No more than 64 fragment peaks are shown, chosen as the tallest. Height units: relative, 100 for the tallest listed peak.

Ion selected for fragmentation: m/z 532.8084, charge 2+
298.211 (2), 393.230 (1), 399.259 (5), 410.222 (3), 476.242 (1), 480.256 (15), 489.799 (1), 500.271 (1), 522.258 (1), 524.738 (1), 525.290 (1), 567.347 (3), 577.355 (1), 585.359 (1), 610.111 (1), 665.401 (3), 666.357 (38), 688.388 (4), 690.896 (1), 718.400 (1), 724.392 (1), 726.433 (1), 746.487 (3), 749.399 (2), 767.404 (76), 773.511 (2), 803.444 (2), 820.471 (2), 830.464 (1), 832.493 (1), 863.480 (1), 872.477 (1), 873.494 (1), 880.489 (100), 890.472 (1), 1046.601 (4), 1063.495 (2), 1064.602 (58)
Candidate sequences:
- AIITK[Carboxymethyl]SFAR - 75%
Observed mass: 1063.602 Da
What each peak is:
ion	m/z
y4	480.256
y5	666.357
y6	767.404
y7	880.489
b3	298.211
b4	399.259
b5	585.359
y6-H2O	749.399
b5-H2O	567.347
internal TK[Carboxymethyl]SF	522.258

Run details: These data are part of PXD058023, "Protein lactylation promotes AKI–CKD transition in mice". In terms of species, the sample is from Mus musculus. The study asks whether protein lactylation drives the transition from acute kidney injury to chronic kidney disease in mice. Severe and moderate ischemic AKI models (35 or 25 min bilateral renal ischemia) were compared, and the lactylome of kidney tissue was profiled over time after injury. Sample conditions: material: kidney. Protease used: trypsin. Data were collected on timsTOF Pro. Fragments with a clear isotope pattern were recalculated as singly charged ions.